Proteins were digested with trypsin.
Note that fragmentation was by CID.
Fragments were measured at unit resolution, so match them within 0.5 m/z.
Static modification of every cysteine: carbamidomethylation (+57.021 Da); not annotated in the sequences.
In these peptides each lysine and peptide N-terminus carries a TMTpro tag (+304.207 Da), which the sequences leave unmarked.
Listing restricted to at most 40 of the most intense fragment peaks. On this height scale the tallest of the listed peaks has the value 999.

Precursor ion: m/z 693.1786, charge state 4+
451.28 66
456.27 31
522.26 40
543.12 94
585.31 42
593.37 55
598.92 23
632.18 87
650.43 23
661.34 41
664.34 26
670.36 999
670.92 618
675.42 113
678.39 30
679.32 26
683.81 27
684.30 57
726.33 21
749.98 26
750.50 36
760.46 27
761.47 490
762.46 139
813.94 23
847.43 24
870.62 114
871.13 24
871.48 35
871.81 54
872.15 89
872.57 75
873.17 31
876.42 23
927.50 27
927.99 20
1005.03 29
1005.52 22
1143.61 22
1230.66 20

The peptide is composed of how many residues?
Number of residues: 16.

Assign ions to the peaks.
451.28: y1
522.26: y2
593.37: y3
664.34: y4
761.47: y5
876.42: y6
1143.61: y9
456.27: b3^2+
632.18: b10^3+
1005.03: b11^2+
670.36: b11^3+
762.46: y5 13C

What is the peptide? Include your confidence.
KSSPSVKPAVDPAAAK
Assignment confidence: 0.99

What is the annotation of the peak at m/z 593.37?
m/z: 593.37 | Ion: y3 | Description: the last 3 residues (AAK), charge 1+